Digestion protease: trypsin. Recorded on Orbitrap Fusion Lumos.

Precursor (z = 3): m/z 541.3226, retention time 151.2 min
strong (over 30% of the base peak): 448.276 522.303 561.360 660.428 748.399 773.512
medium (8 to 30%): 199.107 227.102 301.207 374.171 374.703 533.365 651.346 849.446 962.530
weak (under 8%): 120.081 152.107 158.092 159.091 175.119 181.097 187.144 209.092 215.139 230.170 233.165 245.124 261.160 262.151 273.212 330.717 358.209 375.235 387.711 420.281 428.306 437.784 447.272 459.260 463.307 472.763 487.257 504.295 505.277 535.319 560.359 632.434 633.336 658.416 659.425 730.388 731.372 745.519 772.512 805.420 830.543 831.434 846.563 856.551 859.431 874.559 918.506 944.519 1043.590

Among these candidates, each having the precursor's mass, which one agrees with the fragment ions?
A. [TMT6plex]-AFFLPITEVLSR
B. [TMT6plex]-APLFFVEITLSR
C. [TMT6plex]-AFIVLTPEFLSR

Best fit: C
Per candidate, the matched b and y ions number 5 for A, 5 for B and 15 for C.

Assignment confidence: 99%
Fragment ions:
* 175.119 = y1
* 262.151 = y2
* 375.235 = y3
* 522.303 = y4
* 651.346 = y5
* 748.399 = y6
* 374.703 = y6^2+
* 849.446 = y7
* 962.530 = y8
* 301.207 = b1
* 448.276 = b2
* 561.360 = b3
* 660.428 = b4
* 773.512 = b5
* 874.559 = b6
* 158.092 = y1-NH3
* 245.124 = y2-NH3
* 358.209 = y3-NH3
* 504.295 = y4-H2O
* 505.277 = y4-NH3
* 633.336 = y5-H2O
* 730.388 = y6-H2O
* 731.372 = y6-NH3
* 831.434 = y7-H2O
* 944.519 = y8-H2O
* 472.763 = y8-H2O^2+
* 1043.590 = y9-H2O
* 856.551 = b6-H2O
* 273.212 = a1
* 420.281 = a2
* 533.365 = a3
* 632.434 = a4
* 745.519 = a5
* 846.563 = a6
* 535.319 = precursor-H2O^3+
* 181.097 = int TP-H2O
* 187.144 = int LT-CO
* 199.107 = int TP
* 209.092 = int PE-H2O
* 215.139 = int LT
* 227.102 = int PE
* 233.165 = int FI-CO
* 261.160 = int FI
* 374.171 = int PEF
* 487.257 = int PEFL
* 120.081 = imm(F)
* 230.170 = tag ion